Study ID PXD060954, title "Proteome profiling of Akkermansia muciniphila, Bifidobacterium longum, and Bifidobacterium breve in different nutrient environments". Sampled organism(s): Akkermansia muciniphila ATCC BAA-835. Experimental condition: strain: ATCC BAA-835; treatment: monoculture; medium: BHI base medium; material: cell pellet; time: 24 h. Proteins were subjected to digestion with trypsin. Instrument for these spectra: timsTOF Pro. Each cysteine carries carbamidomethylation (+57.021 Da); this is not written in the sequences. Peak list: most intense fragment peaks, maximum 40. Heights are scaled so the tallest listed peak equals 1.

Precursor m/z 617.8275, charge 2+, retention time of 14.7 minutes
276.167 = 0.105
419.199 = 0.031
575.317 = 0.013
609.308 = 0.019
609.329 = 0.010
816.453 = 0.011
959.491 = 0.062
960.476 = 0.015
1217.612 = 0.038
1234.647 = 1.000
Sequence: RFDQLLADTR [0.90]
Modifications: none
Chemical formula: C53H87N17O17
Theoretical neutral mass: 1233.6466 Da
Share of listed intensity explained: 95%
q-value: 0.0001
From protein: protein-tyrosine-phosphatase (Amuc_2079, B2UPB7)
Taxon: Akkermansia muciniphila
Order not fixed by the main ion series: R1-D3, Q4-L5, L6-D8, T9-R10
Marked peaks: 276.167 (y2), 419.199 (b3), 575.317 (y5), 609.308 (prec-17^2+), 816.453 (y7), 959.491 (b8), 1234.647 (prec)